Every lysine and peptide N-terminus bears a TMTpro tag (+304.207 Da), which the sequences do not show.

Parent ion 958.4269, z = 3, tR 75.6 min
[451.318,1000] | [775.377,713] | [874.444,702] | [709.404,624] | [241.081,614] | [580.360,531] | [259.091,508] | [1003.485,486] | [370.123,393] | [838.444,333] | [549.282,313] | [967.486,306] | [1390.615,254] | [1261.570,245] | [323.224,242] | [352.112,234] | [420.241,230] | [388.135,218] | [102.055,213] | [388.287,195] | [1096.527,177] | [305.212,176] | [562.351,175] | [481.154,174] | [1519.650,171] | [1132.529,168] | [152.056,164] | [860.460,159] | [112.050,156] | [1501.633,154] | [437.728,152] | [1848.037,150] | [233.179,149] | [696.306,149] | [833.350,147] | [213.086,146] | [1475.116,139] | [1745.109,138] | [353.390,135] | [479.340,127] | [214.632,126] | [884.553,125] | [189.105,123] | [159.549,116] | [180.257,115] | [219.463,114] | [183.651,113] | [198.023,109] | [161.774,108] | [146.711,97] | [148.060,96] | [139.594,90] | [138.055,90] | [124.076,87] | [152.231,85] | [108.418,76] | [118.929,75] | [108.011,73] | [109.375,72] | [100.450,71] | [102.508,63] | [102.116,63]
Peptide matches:
* DEPEVEEEEEEEEEEEEK (confidence 99%)
PTMs: only the fixed ones; Molecular formula: C106[13C]14H183N21[15N]4O55; Calculated mass: 2872.2642 Da; Intensity explained: 64%; Backbone bonds with an ion: 15 of 17; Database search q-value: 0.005; Observed mass: 2872.259 Da; Order taken from the database: P3-E4
Marked peaks:
* 451.318 = y1
* 580.360 = y2
* 709.404 = y3
* 838.444 = y4
* 967.486 = y5
* 1096.527 = y6
* 420.241 = b1
* 549.282 = b2
* 775.377 = b4
* 874.444 = b5
* 1003.485 = b6
* 1132.529 = b7
* 1261.570 = b8
* 1390.615 = b9
* 1519.650 = b10
* 562.351 = y2-H2O
* 1501.633 = b10-H2O
* 241.081 = EE-H2O internal
* 259.091 = EE internal
* 370.123 = EEE-H2O internal
* 388.135 = EEE internal
* 102.055 = E immonium
* 305.212 = tag ion

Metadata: Conditions of this sample: fraction: 1. Digestion: trypsin. The peptide ions were fragmented by HCD.